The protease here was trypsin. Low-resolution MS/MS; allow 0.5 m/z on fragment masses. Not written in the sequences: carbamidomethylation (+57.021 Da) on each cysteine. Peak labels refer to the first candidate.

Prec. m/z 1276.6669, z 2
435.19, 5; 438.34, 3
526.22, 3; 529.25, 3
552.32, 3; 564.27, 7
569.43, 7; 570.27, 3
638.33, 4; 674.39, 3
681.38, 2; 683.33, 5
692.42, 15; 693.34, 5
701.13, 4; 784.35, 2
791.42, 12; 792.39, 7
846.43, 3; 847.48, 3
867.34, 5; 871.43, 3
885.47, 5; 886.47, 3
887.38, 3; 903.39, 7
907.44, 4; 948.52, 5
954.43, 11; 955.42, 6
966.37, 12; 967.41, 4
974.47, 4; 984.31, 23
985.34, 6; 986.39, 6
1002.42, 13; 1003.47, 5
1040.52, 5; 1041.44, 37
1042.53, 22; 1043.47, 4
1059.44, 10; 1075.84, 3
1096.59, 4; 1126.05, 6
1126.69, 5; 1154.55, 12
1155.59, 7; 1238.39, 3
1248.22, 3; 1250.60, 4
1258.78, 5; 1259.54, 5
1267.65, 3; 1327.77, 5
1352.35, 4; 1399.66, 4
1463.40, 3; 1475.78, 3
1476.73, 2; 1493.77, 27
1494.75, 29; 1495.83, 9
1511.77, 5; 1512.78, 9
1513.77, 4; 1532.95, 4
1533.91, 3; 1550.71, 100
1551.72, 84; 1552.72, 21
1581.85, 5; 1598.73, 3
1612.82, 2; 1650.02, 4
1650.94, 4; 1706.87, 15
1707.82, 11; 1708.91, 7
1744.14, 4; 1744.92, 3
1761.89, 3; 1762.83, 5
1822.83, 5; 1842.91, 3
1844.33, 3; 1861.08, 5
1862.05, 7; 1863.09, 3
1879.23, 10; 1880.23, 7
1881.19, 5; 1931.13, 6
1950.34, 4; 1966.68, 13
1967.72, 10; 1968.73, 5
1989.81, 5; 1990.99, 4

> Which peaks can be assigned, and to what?
y(3) 435.19; y(4) 564.27; y(5) 692.42; y(5) 13C 693.34; y(6) 791.42; y(6) 13C 792.39; b(9) 846.43; b(10)-H2O 885.47; b(10)-H2O 13C 886.47; b(10) 903.39; y(7) 954.43; y(7) 13C 955.42; a(11) 974.47; b(11)-H2O 984.31; b(11)-H2O 13C 985.34; b(11) 1002.42; b(11) 13C 1003.47; y(8) 1041.44; y(8) 13C 1042.53; b(12) 1059.44; y(21)^2 1126.05; y(9) 1154.55; y(9) 13C 1155.59; y(10)-NH3 1250.60; y(12)-H2O 1475.78; y(12) 1493.77; b(16)-NH3 1494.75; b(16)-NH3 13C 1495.83; b(16) 1511.77; y(13) 1550.71; y(13) 13C 1551.72; b(17) 1598.73; y(15) 1706.87; y(15) 13C 1707.82; b(18) 1761.89; b(18) 13C 1762.83; b(19)-H2O 1842.91

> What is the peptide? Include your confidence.
TTVTALSGDGVGPELLSYVQEIFR
Confidence: 99%
Next best: none

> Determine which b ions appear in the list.
b9, b10, b11, b12, b16, b17 and b18.

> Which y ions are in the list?
y3, y4, y5, y6, y7, y8, y9, y12, y13, y15 and y21.